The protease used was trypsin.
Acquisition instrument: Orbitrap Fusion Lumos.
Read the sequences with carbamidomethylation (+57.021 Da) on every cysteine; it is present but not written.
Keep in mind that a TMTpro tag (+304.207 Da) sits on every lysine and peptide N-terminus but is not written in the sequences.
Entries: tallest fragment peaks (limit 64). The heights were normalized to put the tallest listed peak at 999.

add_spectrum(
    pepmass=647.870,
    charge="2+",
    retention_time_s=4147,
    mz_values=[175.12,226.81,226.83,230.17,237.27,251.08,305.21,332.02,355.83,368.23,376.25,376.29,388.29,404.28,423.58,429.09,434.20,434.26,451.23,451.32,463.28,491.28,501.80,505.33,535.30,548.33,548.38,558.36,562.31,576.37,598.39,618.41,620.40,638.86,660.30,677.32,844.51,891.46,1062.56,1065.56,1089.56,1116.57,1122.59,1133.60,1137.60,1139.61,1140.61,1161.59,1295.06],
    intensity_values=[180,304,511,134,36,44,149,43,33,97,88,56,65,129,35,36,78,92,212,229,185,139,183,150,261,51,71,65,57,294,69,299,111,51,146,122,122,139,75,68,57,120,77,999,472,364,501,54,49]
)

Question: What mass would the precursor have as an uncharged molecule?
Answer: 1293.725 Da, from (m/z − 1.00728) × 2.

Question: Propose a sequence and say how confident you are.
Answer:
* VTLPEFER 0.98

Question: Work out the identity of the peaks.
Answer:
618.41 b3
451.23 y3
175.12 y1
505.33 b2
305.21 intact tag
660.30 y5-NH3
891.46 y7
404.28 b1
844.51 b5
677.32 y5
434.20 y3-NH3
376.29 a1
638.86 p-H2O++

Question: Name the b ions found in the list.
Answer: b1, b2, b3 and b5.

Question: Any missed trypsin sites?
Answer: Zero.

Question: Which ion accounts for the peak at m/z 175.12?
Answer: The peak at m/z 175.12 is assigned to y1, which represents the last residue (R), charge 1+.